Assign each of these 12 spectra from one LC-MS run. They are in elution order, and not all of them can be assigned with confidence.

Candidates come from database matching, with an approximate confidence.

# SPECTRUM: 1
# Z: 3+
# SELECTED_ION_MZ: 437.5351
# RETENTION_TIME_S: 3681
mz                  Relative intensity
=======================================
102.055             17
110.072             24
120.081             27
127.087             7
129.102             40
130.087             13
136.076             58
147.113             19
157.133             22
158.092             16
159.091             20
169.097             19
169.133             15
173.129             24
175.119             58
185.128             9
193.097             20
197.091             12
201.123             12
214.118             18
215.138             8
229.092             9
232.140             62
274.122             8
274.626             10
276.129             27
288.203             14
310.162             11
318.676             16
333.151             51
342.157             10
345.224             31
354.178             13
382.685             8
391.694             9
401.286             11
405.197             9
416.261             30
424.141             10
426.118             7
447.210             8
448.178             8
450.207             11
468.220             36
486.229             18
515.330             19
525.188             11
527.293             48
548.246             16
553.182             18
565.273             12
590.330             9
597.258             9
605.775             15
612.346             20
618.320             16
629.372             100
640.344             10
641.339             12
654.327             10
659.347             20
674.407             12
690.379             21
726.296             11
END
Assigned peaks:
ion	m/z
y1+ +R	175.119
y2+ +G	232.140
y3+ +L	345.224
y4+ +A	416.261
y7+ +GGE	659.347
b2+ +VN	214.118
b4+ +AD[Cation:Al]	424.141
b5+ +E	553.182
y1-NH3+	158.092
y5-H2O+	527.293
y7-H2O+	641.339
y12-H2O++	597.258
b2-NH3+	197.091
a5+	525.188
immonium E	102.055
Assignment: VNADEVGGEALGR with an aluminium ion in place of three protons (+23.958 Da) (unlocalised)
Certainty: 90%
Precursor neutral mass: 1309.583 Da

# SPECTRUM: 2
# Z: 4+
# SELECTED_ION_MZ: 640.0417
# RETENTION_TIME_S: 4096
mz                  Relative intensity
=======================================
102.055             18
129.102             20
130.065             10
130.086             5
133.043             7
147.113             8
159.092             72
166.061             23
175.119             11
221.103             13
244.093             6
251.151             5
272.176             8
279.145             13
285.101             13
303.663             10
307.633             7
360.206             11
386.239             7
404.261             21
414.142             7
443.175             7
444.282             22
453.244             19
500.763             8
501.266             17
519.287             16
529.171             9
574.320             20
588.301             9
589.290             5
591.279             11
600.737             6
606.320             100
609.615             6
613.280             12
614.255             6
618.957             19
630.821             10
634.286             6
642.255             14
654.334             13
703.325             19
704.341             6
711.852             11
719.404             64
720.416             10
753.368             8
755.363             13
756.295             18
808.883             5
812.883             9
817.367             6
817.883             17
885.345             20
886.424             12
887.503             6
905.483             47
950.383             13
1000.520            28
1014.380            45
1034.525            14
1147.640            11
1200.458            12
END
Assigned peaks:
ion	m/z
y1+ +K	147.113
y4+ +PSI	444.282
y5++ +V	272.176
y10+	1147.640
y10++	574.320
y11++ +C[Carbamidomethyl]	654.334
y12++ +D	711.852
y13++ +S	755.363
y14++ +D	812.883
b4+	386.239
b5+ +D	501.266
b6+ +S	588.301
b7+ +D	703.325
b8+ +N	817.367
y1-H2O+	129.102
y1-NH3+	130.086
immonium E	102.055
immonium C(cam)	133.043
Assignment: KGSLDSDNDDSDC[Carbamidomethyl]PYSEKVPSIK as its M+1 isotope
Certainty: 99%
Formula: C105H166N28O44S
Matched intensity: 22%
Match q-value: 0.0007
Organism: Mus musculus
Precursor neutral mass: 2556.138 Da (M+1 peak)
Stretches of unproven order: K1-L4, P14-K18, P20-I22

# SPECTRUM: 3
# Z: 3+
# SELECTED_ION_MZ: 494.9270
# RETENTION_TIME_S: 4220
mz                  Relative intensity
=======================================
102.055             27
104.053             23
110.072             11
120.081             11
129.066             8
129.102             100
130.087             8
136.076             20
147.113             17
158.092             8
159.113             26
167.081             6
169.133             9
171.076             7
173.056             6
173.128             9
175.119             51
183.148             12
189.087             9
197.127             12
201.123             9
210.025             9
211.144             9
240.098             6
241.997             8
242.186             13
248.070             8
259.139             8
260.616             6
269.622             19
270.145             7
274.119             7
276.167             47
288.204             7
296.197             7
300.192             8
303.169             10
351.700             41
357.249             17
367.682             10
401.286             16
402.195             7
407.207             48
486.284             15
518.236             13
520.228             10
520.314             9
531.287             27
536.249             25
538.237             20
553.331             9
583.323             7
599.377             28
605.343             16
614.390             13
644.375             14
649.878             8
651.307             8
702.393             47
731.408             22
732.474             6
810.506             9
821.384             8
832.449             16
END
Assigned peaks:
ion	m/z
y1+ +R	175.119
y4+ +NLE	531.287
y5+ +L	644.375
y6+ +S	731.408
y7+ +T	832.449
b4+	538.237
b4++	269.622
y1-NH3+	158.092
b4-H2O+	520.228
b4-H2O++	260.616
b6-H2O++	367.682
b7-H2O+	821.384
immonium E	102.055
immonium H	110.072
Assignment: [Formyl]-RHESLTSLNLER
Certainty: 75%
Precursor neutral mass: 1481.759 Da

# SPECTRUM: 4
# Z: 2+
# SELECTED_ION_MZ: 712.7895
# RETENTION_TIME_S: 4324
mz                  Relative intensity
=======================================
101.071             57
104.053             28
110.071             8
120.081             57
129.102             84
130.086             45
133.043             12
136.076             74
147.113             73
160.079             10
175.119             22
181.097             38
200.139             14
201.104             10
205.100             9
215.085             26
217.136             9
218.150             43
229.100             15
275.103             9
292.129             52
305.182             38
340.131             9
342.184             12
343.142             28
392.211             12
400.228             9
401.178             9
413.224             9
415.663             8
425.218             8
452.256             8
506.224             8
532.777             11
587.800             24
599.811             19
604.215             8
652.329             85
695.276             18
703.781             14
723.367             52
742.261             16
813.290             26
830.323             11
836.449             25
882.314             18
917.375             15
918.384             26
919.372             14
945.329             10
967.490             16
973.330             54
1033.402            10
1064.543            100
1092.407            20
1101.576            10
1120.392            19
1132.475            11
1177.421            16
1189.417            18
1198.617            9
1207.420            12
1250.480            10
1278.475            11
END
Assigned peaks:
ion	m/z
y1+ +K	147.113
y2+ +A	218.150
y3+ +S	305.182
y4+ +F	452.256
b2+ +YQ	292.129
b4+ +VD	506.224
b6+ +PD[Cation:Al]	742.261
b7+ +A	813.290
b8+ +C[Carbamidomethyl]	973.330
b9+ +F	1120.392
b10+ +S	1207.420
b11+ +A	1278.475
y1-H2O+	129.102
y1-NH3+	130.086
y2-H2O+	200.139
b2-NH3+	275.103
b10-H2O+	1189.417
a8+	945.329
a9+	1092.407
a11+	1250.480
precursor-H2O++	703.781
immonium Q	101.071
immonium F	120.081
immonium C(cam)	133.043
immonium Y	136.076
Assignment: YQVDPDAC[Carbamidomethyl]FSAK, carrying an aluminium ion in place of three protons (+23.958 Da) at an undetermined site
Certainty: 90%
Organism: Mus musculus
Precursor neutral mass: 1423.564 Da

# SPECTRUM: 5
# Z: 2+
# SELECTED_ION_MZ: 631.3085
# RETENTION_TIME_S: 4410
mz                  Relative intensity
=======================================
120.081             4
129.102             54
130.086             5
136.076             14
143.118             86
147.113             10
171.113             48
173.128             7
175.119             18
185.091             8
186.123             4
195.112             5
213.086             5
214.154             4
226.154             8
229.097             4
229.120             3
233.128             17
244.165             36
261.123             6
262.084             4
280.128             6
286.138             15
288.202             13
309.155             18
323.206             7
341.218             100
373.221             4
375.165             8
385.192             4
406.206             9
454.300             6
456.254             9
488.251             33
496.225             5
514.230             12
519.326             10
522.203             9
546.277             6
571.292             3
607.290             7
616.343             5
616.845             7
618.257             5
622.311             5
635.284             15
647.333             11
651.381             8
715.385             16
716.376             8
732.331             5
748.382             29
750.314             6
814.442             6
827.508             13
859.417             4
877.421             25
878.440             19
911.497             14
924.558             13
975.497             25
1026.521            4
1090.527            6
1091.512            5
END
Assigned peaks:
ion	m/z
y1+ +R	175.119
y2+ +I	288.202
y5+ +TEE	647.333
y6+ +T	748.382
y7+ +E	877.421
b3+ +C[Pyro-carbamidomethyl]LK	385.192
b4+ +E	514.230
y7-H2O+	859.417
b4-H2O+	496.225
a2+	229.097
Assignment: C[Pyro-carbamidomethyl]LKETTEEIR
Certainty: 40%
Precursor neutral mass: 1260.602 Da

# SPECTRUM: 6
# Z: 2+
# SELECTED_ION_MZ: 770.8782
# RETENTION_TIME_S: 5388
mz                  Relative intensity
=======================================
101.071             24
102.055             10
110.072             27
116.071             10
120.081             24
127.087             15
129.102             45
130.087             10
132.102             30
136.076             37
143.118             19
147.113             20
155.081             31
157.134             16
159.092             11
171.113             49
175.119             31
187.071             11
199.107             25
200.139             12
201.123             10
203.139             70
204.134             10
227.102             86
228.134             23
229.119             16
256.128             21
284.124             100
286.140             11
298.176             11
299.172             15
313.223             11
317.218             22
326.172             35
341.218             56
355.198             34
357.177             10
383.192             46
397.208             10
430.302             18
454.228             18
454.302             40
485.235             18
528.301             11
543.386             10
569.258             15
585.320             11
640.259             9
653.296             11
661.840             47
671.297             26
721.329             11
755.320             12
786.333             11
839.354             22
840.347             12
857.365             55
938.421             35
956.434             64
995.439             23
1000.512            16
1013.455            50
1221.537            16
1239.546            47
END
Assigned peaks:
ion	m/z
y1+ +L	132.102
y2+ +A	203.139
y5+ +PEV	528.301
y6+ +G	585.320
b2+ +VA	171.113
b3+ +Q	299.172
b5+ +GQ[Deamidated]	485.235
b7+ +GE	671.297
b9+ +GE	857.365
b10+ +V	956.434
b11+ +G	1013.455
b13+ +PE	1239.546
b7-H2O+	653.296
b9-H2O+	839.354
b9-NH3+	840.347
b10-H2O+	938.421
b11-H2O+	995.439
b13-H2O+	1221.537
a2+	143.118
GPE internal	284.124
GEV internal	286.140
PEV internal	326.172
EVGP internal	383.192
PEVA internal	397.208
immonium Q	101.071
immonium E	102.055
Assignment: VAQGQ[Deamidated]GEGEVGPEVAL
Certainty: 60%
Other possibilities: VAQ[Deamidated]GQGEGEVGPEVAL (prob. 35%)
These differ only in where the modification sits.
Organism: Mus musculus
Precursor neutral mass: 1539.742 Da

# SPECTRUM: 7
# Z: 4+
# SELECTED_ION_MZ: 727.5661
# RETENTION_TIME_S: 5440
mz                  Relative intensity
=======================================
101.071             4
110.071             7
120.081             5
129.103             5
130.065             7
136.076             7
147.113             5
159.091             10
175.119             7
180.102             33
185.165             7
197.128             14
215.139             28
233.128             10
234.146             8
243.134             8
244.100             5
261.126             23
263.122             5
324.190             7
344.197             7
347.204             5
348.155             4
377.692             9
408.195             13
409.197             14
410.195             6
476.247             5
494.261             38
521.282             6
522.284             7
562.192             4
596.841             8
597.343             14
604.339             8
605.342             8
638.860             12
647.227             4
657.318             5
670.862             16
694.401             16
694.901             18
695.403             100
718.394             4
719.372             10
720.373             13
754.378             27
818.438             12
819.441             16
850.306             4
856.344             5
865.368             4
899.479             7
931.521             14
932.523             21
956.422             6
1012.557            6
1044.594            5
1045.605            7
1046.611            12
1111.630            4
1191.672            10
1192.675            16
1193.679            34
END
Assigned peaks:
ion	m/z
y1+ +K	147.113
y2+ +S	234.146
y4+ +PY	494.261
y5+ +Y	657.318
y6+ +P	754.378
y6++	377.692
y8+ +SD	956.422
b2+ +EI	243.134
y1-H2O+	129.103
y4-H2O+	476.247
b3-H2O+	324.190
a2+	215.139
PYS internal	348.155
immonium H	110.071
immonium Y	136.076
immonium W	159.091
Assignment: EIVLN[Deamidated]GHEEEC[Carbamidomethyl]HESTWSDPYPYSK
Certainty: 90%
Formula: C127H179N31O46S
Matched intensity: 24%
Organism: Mus musculus
Precursor neutral mass: 2906.235 Da
Stretches of unproven order: E1-I2, V3-W16, S17-D18, P21-Y22

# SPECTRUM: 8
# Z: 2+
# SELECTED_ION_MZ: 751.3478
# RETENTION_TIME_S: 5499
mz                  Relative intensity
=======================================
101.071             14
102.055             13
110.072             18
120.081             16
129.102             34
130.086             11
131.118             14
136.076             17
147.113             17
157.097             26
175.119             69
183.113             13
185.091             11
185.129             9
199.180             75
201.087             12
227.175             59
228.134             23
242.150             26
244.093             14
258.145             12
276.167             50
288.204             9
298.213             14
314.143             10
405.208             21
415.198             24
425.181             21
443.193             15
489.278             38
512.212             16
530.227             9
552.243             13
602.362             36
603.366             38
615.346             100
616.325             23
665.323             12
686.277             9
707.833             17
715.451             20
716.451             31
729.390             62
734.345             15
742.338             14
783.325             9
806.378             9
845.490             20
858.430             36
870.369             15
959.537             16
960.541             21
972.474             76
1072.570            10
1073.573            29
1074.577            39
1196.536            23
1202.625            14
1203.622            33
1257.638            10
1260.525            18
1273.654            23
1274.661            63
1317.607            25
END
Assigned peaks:
ion	m/z
y1+ +R	175.119
y2+ +T	276.167
y3+ +E	405.208
y5+ +PL	615.346
y6+ +N	729.390
y7+ +E	858.430
y8+ +N	972.474
y11+ +D[Dehydrated]FT	1317.607
y12++ +P	707.833
b2+ +SP	185.091
b5+ +D[Dehydrated]FT	530.227
b5-H2O+	512.212
a2+	157.097
precursor-H2O++	742.338
PD[Dehydrated]FT internal	443.193
PD[Dehydrated]FTNE internal	686.277
immonium E	102.055
immonium F	120.081
Assignment: SPD[Dehydrated]FTNENPLETR
Certainty: 55%
Other possibilities: SPDFT[Dehydrated]NENPLETR (prob. 30%)
These differ only in where the modification sits.
Organism: Mus musculus
Precursor neutral mass: 1500.681 Da

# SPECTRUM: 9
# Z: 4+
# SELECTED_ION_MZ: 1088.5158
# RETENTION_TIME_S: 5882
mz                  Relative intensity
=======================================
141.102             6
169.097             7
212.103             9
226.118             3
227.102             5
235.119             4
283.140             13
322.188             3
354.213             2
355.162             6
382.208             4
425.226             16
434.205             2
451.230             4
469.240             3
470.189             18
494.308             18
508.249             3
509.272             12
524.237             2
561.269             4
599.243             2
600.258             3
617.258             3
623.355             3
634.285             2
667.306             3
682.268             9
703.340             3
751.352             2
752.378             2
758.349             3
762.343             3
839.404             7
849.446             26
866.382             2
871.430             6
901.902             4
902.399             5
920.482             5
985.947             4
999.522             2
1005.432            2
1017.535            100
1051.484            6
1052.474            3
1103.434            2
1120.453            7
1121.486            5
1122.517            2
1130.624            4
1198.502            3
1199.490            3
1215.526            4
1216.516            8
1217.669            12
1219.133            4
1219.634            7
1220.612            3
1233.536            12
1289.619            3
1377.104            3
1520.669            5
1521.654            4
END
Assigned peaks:
ion	m/z
y4+	494.308
y5+ +E	623.355
y7+ +PE	849.446
y7++	425.226
y8+ +A	920.482
y9+ +P	1017.535
y9++	509.272
y10+ +I	1130.624
y11+ +S	1217.669
y23++	1219.133
b6+	634.285
b7+ +Q	762.343
b9+ +NE	1005.432
b10+ +D	1120.453
b11+ +I	1233.536
b25++	1377.104
y9-H2O+	999.522
b6-NH3+	617.258
b10-NH3+	1103.434
b11-H2O+	1215.526
b11-NH3+	1216.516
PA-CO internal	141.102
PA internal	169.097
PN internal	212.103
PQ internal	226.118
PE internal	227.102
PH internal	235.119
PNA internal	283.140
PEQ internal	355.162
PNAV internal	382.208
PNAVS internal	469.240
PEQD internal	470.189
PQPNA internal	508.249
PAPEE internal	524.237
PEQDPD internal	682.268
PEEPHL internal	703.340
y23++ M+1	1219.634
Assignment: TNN[Deamidated]GFVQNEDIPEQDPDPGSRDTPQPNAVSIPAPEEPHLK
Certainty: 65%
Other possibilities: TN[Deamidated]NGFVQNEDIPEQDPDPGSRDTPQPNAVSIPAPEEPHLK (prob. 15%)
These differ only in where the modification sits.
Organism: Mus musculus
Precursor neutral mass: 4350.034 Da

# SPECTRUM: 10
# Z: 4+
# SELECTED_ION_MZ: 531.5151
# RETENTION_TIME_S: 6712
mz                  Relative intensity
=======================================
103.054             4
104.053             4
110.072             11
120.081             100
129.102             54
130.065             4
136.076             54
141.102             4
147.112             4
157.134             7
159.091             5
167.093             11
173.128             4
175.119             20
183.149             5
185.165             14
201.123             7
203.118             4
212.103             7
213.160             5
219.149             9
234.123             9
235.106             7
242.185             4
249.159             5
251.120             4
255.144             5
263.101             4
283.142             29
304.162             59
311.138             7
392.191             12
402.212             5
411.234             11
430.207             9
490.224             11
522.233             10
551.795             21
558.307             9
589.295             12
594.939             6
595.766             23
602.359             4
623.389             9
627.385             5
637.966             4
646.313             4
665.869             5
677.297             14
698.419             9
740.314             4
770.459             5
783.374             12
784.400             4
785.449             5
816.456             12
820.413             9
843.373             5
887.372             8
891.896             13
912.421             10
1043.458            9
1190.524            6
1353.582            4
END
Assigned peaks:
ion	m/z
y1+ +R	175.119
y2+ +E	304.162
y4+ +AD	490.224
y5+ +V	589.295
y6+ +H[Carbamidomethyl]	783.374
y6++	392.191
y7+ +E	912.421
y8+ +M	1043.458
y8++	522.233
y9+ +F	1190.524
y9++	595.766
y10+ +Y	1353.582
y10++	677.297
y14++	843.373
y15++ +P	891.896
y15+++	594.939
b2+ +VL	213.160
b7+	623.389
b8+ +F	770.459
a2+	185.165
PGG internal	212.103
LK internal	242.185
PGGA internal	283.142
FY internal	311.138
PGGAF internal	430.207
immonium M	104.053
immonium H	110.072
immonium F	120.081
immonium Y	136.076
Assignment: VLKPGGAFYFMEH[Carbamidomethyl]VADER
Certainty: 75%
Precursor neutral mass: 2122.031 Da

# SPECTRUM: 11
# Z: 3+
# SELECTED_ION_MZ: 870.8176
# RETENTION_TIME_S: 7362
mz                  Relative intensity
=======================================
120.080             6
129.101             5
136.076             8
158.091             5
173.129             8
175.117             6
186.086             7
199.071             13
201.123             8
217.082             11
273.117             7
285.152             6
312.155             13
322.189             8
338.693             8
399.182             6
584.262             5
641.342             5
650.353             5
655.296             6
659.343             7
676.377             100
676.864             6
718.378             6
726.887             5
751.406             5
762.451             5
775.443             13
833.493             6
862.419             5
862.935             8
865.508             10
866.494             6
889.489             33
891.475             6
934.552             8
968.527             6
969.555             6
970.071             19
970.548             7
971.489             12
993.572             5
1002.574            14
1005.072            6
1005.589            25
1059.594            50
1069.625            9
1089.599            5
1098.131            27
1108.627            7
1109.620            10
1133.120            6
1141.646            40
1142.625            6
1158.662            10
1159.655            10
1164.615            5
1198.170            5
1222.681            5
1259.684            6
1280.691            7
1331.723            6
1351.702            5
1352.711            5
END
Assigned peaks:
ion	m/z
y2+ +RF	322.189
y6+	676.377
y6++	338.693
y7+ +V	775.443
y8+ +N	889.489
y9+ +L	1002.574
y10+ +G	1059.594
y11+ +V	1158.662
y19++	969.555
y20++ +A	1005.072
b2+ +ES	217.082
b10+	971.489
b13+ +PLV	1280.691
b15++ +AT	726.887
y6-NH3+	659.343
y11-NH3+	1141.646
b2-H2O+	199.071
b3-H2O+	312.155
b4-H2O+	399.182
b6-H2O+	584.262
b7-H2O+	655.296
b12-NH3+	1164.615
b15-NH3++	718.378
GQ-CO internal	158.091
SL-CO internal	173.129
GQ internal	186.086
SL internal	201.123
SGQ internal	273.117
immonium F	120.080
Assignment: ESLSGQAAARPLVATVGLNVPASVRF
Certainty: 90%
Formula: C115H192N34O35
Matched intensity: 60%
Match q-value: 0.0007
Organism: Mus musculus
Precursor neutral mass: 2609.431 Da
Stretches of unproven order: E1-S2, L3-Q6, A8-R10, P11-V13, A14-T15, P21-V24, R25-F26

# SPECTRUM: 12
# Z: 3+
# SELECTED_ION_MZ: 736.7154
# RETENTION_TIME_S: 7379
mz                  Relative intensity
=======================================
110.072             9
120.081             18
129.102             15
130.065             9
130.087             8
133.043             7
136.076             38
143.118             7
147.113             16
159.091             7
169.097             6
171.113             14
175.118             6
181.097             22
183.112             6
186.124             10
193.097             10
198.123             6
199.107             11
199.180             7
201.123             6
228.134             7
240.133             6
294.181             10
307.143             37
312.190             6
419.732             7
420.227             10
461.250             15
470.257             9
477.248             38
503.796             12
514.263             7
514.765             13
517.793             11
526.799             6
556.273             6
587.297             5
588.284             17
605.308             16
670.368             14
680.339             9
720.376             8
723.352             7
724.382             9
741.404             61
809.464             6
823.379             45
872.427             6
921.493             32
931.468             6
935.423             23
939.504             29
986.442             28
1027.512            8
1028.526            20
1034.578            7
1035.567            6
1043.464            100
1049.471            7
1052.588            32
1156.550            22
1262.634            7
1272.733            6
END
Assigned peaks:
ion	m/z
y1+ +K	147.113
y2+ +C[Carbamidomethyl]	307.143
y3+ +L	420.227
y4+ +G	477.248
y5+ +Q	605.308
y7+ +SM	823.379
y8+ +Y	986.442
y9+ +G	1043.464
y10+ +I	1156.550
b2+ +GL	171.113
b6+	670.368
b7+ +A	741.404
b8++ +P	419.732
b9+ +T	939.504
b9++	470.257
b10+ +L	1052.588
b10++	526.799
y1-H2O+	129.102
y1-NH3+	130.087
y5-NH3+	588.284
b7-NH3+	724.382
b9-H2O+	921.493
b9-H2O++	461.250
b10-H2O+	1034.578
b10-NH3+	1035.567
b10-H2O++	517.793
a2+	143.118
AP internal	169.097
PT-H2O internal	181.097
PT internal	199.107
PTL-H2O internal	294.181
PTL internal	312.190
immonium C(cam)	133.043
immonium Y	136.076
immonium W	159.091
Assignment: GLAK[Carbamidomethyl]GWAPTLIGYSMQGLC[Carbamidomethyl]K
Certainty: 60%
Other possibilities: [Carbamidomethyl]-GLAKGWAPTLIGYSMQGLC[Carbamidomethyl]K (prob. 5%)
These differ only in where the modification sits.
Precursor neutral mass: 2207.124 Da

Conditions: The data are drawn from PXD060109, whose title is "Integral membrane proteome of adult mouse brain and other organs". The material is from Mus musculus. Experimental condition: genotype: wild type; material: kidney; extract: integral membrane fraction (carbonate-extracted); time: adult. The protein sample was treated with trypsin for digestion.